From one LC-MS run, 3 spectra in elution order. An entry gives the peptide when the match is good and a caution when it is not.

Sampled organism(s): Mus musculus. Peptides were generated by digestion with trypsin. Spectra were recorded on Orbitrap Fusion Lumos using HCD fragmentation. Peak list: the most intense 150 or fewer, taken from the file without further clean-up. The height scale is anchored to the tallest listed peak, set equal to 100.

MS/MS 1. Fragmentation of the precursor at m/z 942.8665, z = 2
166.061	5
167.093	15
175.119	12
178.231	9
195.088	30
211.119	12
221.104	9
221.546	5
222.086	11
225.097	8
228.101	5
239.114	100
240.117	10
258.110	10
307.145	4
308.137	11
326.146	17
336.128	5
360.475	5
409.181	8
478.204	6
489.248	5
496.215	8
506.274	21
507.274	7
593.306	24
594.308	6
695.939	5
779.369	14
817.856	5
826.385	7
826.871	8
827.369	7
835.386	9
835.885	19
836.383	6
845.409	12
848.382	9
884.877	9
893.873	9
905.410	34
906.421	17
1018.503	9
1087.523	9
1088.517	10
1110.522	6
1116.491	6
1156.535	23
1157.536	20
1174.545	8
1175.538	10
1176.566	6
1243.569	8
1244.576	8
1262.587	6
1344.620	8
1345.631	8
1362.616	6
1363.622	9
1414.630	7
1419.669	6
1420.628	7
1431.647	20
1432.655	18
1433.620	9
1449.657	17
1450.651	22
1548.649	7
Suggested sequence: THSTS(+79.97)SSIGS(+79.97)GESPFSR isolated at M+1 (35%) / THSTSSS(+79.97)IGS(+79.97)GESPFSR isolated at M+1 (25%) / THST(+79.97)SSSIGS(+79.97)GESPFSR isolated at M+1 (20%) / THSTSS(+79.97)SIGS(+79.97)GESPFSR isolated at M+1 (15%)
Same sequence; the site is what is uncertain.
Annotated peaks (best match):
175.119 y1
211.119 a2
221.104 b2-H2O
225.097 int(HS)
239.114 b2
240.117 b2 13C
308.137 b3-H2O
326.146 b3
409.181 b4-H2O
489.248 y4-NH3
496.215 b5-H3PO4
506.274 y4
507.274 y4 13C
593.306 y5
594.308 y5 13C
779.369 y7
905.410 y9-H3PO4
906.421 y9-H3PO4 13C
1018.503 y10-H3PO4

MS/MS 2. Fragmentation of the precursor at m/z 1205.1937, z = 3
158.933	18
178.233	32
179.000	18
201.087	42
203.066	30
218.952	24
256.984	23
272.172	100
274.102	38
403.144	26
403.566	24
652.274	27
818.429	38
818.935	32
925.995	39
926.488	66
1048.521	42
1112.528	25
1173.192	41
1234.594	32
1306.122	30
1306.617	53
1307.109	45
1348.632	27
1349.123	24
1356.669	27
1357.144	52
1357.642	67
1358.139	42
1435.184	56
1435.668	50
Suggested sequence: SDAEEDGVTGSQDEEDSKPKAEEDEILNRS(+79.97)PR isolated at M+1 (85%)
Elemental formula: C141H227N42O67P
Annotated peaks:
203.066 b2
272.172 y2
274.102 b3
403.144 b4
818.429 y14-H3PO4^2+
818.935 y14-H3PO4^2+ 13C
925.995 y16-H3PO4^2+
1112.528 y19-H3PO4^2+
1306.122 y23-H3PO4^2+
1306.617 y23-H3PO4^2+ 13C
1307.109 y23-H3PO4^2+ 13C2

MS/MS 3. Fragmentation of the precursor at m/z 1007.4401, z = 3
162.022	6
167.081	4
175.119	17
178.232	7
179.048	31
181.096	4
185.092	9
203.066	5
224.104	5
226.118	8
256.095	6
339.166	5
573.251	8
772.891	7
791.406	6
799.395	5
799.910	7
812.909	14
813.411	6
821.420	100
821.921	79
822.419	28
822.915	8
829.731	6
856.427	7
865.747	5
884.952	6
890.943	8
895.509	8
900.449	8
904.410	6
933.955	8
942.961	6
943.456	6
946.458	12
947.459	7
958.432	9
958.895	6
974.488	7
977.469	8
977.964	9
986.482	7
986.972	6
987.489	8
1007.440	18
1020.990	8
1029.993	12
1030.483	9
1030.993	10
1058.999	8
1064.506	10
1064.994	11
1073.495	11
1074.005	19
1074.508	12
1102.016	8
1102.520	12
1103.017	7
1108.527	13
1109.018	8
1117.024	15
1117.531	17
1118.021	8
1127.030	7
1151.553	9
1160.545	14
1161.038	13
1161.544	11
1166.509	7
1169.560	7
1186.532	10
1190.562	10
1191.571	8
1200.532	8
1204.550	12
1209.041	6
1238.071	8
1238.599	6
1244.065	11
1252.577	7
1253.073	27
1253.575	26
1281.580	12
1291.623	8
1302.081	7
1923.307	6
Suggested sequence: ASDSGPSSSSSSSSS(+79.97)PPRTPFPYITC(+57.02)HR isolated at M+1 (70%) / ASDSGPSSSSSSS(+79.97)SSPPRTPFPYITC(+57.02)HR isolated at M+1 (15%) / ASDSGPSSSSSSSS(+79.97)SPPRTPFPYITC(+57.02)HR isolated at M+1 (10%)
Same sequence; the site is what is uncertain.
Annotated peaks (best match):
167.081 int(PS-H2O)
175.119 y1
185.092 int(PS)
203.066 int(SD)
256.095 b3-H2O
573.251 y4
772.891 y12^2+
812.909 y13-NH3^2+
813.411 y13-NH3^2+ 13C
821.420 y13^2+
821.921 y13^2+ 13C
822.419 y13^2+ 13C2
822.915 y13^2+ 13C3
942.961 y16-H3PO4^2+
943.456 y16-H3PO4^2+ 13C
946.458 y7
947.459 y7 13C
986.482 y17-H3PO4^2+
1029.993 y18-H3PO4^2+
1073.495 y19-H3PO4^2+
1074.005 y19-H3PO4^2+ 13C
1074.508 y19-H3PO4^2+ 13C2
1117.024 y20-H3PO4^2+
1117.531 y20-H3PO4^2+ 13C
1160.545 y21-H3PO4^2+
1161.038 y21-H3PO4^2+ 13C
1161.544 y21-H3PO4^2+ 13C2
1190.562 y9
1191.571 y9 13C
1200.532 y21-H2O^2+
1252.577 y23-H3PO4^2+
1253.073 y23-H3PO4^2+ 13C
1253.575 y23-H3PO4^2+ 13C2
1291.623 y10